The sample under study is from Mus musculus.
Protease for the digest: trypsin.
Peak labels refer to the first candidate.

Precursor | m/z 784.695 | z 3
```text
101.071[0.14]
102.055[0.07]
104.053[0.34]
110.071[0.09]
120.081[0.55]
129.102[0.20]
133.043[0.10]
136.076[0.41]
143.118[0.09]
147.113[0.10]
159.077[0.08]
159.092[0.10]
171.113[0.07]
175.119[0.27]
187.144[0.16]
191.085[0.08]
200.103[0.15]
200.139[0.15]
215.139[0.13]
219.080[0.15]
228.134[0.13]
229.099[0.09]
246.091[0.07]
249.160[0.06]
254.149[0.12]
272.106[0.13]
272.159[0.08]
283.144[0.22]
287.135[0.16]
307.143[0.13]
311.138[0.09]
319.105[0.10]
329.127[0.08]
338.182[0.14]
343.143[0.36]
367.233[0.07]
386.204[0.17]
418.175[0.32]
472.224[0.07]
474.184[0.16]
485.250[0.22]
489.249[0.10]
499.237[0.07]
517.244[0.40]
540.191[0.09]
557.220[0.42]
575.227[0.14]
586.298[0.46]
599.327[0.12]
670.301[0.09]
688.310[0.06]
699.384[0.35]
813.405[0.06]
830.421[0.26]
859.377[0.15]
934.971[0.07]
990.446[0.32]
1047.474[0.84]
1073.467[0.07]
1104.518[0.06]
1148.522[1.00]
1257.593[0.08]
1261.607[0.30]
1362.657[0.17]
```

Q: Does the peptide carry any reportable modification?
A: Yes. On the peptide: carbamidomethylation on C14.

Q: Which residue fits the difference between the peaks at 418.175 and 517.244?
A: The difference is 99.069, which corresponds to valine (V), residue mass 99.068.

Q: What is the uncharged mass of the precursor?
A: 2351.063 Da [(m/z − 1.00728) × 3].

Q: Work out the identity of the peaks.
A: 1148.522 -> y9, 1047.474 -> y8, 120.081 -> Imm-F, 586.298 -> y4, 136.076 -> Imm-Y, 517.244 -> b5, 343.143 -> internal-PMN, 699.384 -> y5, 104.053 -> Imm-M, 990.446 -> y7, 418.175 -> b4, 1261.607 -> y10, 175.119 -> y1, 830.421 -> y6, 485.250 -> y3, 283.144 -> internal-FY-CO, 386.204 -> internal-SAQV, 1362.657 -> y11, 287.135 -> internal-SAQ, 474.184 -> internal-PMNM, 187.144 -> internal-TI-CO, 200.103 -> internal-AQ, 219.080 -> b2, 859.377 -> b8, 200.139 -> internal-QV-CO, 101.071 -> Imm-Q, 575.227 -> internal-PMNMT, 338.182 -> y2, 272.106 -> b3-H2O, 228.134 -> internal-QV, 215.139 -> internal-TI, 254.149 -> internal-ITG-H2O, 489.249 -> a5, 133.043 -> Imm-C(cam), 319.105 -> internal-TGC[Carbamidomethyl], 311.138 -> internal-FY, 229.099 -> internal-PM, 191.085 -> a2, 159.077 -> internal-SA, 272.159 -> internal-ITG, 246.091 -> internal-MN, 1073.467 -> b10-H2O, 499.237 -> b5-H2O, 688.310 -> internal-PMNMTI

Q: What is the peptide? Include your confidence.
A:
  MSAQVPMNMTITGC[Carbamidomethyl]MLTFYR | confident

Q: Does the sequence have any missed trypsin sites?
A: None.